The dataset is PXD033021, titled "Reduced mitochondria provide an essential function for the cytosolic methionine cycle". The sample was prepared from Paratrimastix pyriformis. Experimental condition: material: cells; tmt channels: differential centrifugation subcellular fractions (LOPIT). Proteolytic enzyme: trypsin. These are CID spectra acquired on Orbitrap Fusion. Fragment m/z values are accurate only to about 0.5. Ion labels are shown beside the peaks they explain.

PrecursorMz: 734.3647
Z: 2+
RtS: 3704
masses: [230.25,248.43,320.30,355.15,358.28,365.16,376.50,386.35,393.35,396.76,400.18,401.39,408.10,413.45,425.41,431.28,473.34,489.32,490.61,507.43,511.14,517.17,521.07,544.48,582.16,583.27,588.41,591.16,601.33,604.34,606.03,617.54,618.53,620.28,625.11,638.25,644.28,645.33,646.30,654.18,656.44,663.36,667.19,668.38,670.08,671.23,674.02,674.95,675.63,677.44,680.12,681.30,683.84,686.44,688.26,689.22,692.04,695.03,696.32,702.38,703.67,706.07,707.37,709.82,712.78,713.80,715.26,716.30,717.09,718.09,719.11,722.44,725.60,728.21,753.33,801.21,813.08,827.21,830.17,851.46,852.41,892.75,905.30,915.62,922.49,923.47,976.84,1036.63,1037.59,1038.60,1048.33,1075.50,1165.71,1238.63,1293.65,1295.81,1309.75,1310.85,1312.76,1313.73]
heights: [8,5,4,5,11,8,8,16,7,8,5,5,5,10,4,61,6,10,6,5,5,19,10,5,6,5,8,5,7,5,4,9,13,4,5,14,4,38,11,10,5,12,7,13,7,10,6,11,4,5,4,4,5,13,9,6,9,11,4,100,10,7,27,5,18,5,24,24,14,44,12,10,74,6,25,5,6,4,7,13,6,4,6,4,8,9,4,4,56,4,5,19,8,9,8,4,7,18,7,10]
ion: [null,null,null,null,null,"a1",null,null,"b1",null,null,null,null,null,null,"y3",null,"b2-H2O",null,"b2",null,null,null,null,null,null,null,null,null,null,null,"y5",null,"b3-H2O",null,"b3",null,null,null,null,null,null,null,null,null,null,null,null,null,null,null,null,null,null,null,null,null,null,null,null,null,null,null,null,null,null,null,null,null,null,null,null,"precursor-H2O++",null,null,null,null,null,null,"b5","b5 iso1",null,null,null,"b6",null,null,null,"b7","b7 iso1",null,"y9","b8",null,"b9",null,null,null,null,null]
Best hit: (tmt)-YNMNVAN(deam)QQR (85%) or (tmt)-YNMN(deam)VANQQR (10%)
PTMs: a TMT 6/10/11-plex tag on the N-terminus and deamidation on N7
Formula: C58[13C]4H99N18[15N]O20S
Calculated monoisotopic mass: 1466.7139 Da
Precursor mass error: +0.6 ppm
Bond coverage: 8 of 9
From protein: MFS transporter (PAPYR_7197, A0ABQ8UI42)
Protein's organism: Paratrimastix pyriformis
Measured neutral mass: 1466.715 Da